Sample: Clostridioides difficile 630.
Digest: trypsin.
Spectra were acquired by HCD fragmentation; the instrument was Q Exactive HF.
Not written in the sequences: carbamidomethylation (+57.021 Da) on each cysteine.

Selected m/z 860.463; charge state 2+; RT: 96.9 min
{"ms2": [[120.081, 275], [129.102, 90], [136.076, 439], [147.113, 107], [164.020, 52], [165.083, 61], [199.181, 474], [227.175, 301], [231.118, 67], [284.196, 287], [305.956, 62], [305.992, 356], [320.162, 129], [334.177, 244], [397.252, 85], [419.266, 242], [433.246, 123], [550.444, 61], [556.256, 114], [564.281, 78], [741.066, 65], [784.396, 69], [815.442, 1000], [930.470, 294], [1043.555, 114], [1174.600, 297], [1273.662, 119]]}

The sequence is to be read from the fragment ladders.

The neutral mass of the precursor (m/z 860.463, 2+) is 1718.911 Da.

Start at 19.018 (water plus a proton) and follow the y series from the C-terminus:
y1 147.113: +128.095 = K
y ion 815.442: +668.329 = an unread stretch
y ion 930.470: +115.028 = D
y ion 1043.555: +113.085 = L/I
y ion 1174.600: +131.045 = M
y ion 1273.662: +99.062 = V
Last y -> MH+ (whole peptide): 446.26 = an unread stretch

b series, reading in from the N-terminus, initial value a proton (1.007):
b2 227.175: +226.168 = a mass that would fit L/I + L/I
b3 284.196: +57.021 = G

The complement of y 1273.662 lies 163.07 from b 284.196: Y

That gives {226.168}GYVMLD{668.329}K; these steps do not settle the rest. Any L could be I.

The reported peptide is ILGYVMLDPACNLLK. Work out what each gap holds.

226.168 = IL (calculated 226.168)
668.329 = PAC(cam)NLL (calculated 668.332)
The whole peptide comes to 1718.910 Da, against 1718.911 measured.

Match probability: 0.99
Assignments: 129.10 [y1-H2O], 136.08 [Y immonium], 147.11 [y1], 199.18 [a2], 227.18 [b2], 231.12 [internal VM], 284.20 [b3], 320.16 [internal GYV], 334.18 [internal LGY], 433.25 [internal LGYV], 556.26 [internal PACNL], 815.44 [y7], 930.47 [y8], 1043.56 [y9], 1174.60 [y10], 1273.66 [y11]